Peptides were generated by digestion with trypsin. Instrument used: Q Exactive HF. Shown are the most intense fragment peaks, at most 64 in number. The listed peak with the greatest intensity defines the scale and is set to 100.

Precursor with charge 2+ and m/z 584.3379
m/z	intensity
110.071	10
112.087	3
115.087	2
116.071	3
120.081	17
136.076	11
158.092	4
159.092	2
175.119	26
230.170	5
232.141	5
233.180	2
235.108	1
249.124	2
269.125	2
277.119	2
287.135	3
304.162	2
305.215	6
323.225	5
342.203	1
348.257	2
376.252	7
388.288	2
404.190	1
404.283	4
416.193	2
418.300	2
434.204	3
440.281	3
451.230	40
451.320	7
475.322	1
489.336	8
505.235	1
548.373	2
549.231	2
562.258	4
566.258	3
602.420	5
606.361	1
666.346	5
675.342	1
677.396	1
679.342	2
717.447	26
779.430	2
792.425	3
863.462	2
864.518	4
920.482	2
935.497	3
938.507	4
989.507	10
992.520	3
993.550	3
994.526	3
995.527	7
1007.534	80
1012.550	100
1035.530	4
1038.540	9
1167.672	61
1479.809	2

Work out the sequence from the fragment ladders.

The precursor has m/z 584.3379 and charge 2+, which gives a neutral mass of 1166.661 Da.

Series: y; read from: C-terminus; start: water plus a proton (19.018):
y1 175.119: +156.101 = R
y2 304.162: +129.043 = E
y3 451.230: +147.068 = F
y4 566.258: +115.028 = D
y5 679.342: +113.084 = L/I
y6 792.425: +113.083 = L/I
MH+ - last y ion: 375.24 = A with the terminal +304.21

Stepping through the b ions from the N-terminus, beginning from a proton (1.007):
b1 376.252: +375.245 = A with the terminal +304.21
b2 489.336: +113.084 = L/I
b3 602.420: +113.084 = L/I
b4 717.447: +115.027 = D
b5 864.518: +147.071 = F
b6 993.550: +129.032 = E
Spacing between the final b ion and MH+ minus water: 156.11 = R

It matches (+304.21)-ALLDFER, which is 1166.662 Da by calculation. The mass differences alone cannot distinguish L from I.

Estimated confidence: near certain
Peak assignments:
ion	m/z
R-NH3 immonium	112.087
F immonium	120.081
y1-NH3	158.092
y1	175.119
y2-NH3	287.135
y2	304.162
tag ion	305.215
internal LLD	342.203
a1	348.257
b1	376.252
y3-NH3	434.204
y3	451.230
b2	489.336
y4-NH3	549.231
y4	566.258
b3	602.420
y5	679.342
b4	717.447
y6	792.425
b5	864.518
b6	993.550
parent	1167.672